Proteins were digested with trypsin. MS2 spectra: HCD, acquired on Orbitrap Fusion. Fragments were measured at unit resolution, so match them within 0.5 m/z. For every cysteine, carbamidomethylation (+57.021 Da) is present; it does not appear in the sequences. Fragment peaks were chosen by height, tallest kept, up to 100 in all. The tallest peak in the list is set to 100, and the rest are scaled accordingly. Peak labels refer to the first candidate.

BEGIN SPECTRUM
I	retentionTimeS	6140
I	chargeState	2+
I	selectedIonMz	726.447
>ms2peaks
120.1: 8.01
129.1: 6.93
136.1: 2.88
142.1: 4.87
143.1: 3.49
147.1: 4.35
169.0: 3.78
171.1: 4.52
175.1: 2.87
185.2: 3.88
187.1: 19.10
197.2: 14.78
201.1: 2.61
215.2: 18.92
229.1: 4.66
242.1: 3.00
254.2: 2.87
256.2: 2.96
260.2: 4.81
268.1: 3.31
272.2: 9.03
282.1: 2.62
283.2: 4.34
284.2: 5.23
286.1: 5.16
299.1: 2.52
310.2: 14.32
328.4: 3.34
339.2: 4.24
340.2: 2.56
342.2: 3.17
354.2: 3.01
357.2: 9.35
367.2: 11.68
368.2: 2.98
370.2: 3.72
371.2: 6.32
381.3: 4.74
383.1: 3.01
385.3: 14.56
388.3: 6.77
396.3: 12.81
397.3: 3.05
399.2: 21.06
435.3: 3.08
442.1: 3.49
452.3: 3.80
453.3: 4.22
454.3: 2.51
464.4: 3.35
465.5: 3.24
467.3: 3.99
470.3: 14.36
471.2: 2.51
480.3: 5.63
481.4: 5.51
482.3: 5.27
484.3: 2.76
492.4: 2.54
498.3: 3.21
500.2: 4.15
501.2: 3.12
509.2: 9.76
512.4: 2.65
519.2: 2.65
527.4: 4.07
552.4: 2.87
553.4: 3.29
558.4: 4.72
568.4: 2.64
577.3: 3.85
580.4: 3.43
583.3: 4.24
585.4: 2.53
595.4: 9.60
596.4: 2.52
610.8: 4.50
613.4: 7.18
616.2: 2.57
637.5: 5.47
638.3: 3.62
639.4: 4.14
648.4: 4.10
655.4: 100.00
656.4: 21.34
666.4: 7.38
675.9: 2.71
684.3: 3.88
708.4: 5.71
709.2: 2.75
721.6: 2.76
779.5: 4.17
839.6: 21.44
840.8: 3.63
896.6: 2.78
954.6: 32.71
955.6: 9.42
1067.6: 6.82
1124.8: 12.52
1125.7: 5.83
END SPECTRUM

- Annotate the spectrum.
  - 655.4: y6
- 954.6: y9
- 839.6: y8
- 656.4: y6 isotope
- 187.1: a2
- 215.2: b2
- 197.2: b2-H2O
- 385.3: b4
- 470.3: a5
- 310.2: b3-H2O
- 1124.8: y11
- 367.2: b4-H2O
- 595.4: b6-H2O
- 955.6: y9 isotope
- 357.2: a4
- 613.4: b6
- 1067.6: y10
- 388.3: y3
- 371.2: y3-NH3
- 1125.7: y11 isotope
- 708.4: b7-H2O
- 480.3: b5-H2O
- 260.2: y2
- 558.4: y5
- 147.1: y1
- 779.5: b8-H2O
- 840.8: y8 isotope
- 328.4: b3
- 498.3: b5
- 368.2: b4-H2O isotope
- 709.2: b7-H2O isotope
- 585.4: a6
- 596.4: b6-H2O isotope

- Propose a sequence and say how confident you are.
  LTLGLDLAPGLQLK
Confidence: 0.99

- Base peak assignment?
  Assignment for m/z 655.4: y6, i.e. the last 6 residues (PGLQLK), charge 1+.

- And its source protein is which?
  TonB-dependent receptor (SB4_18405, A0A147IJD3, Sphingomonas sanguinis), residues 323 to 336; the same sequence is also encoded elsewhere (other genes: 4).

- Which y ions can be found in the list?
  y1, y2, y3, y5, y6, y8, y9, y10 and y11.

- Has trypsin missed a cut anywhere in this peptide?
  The peptide contains none.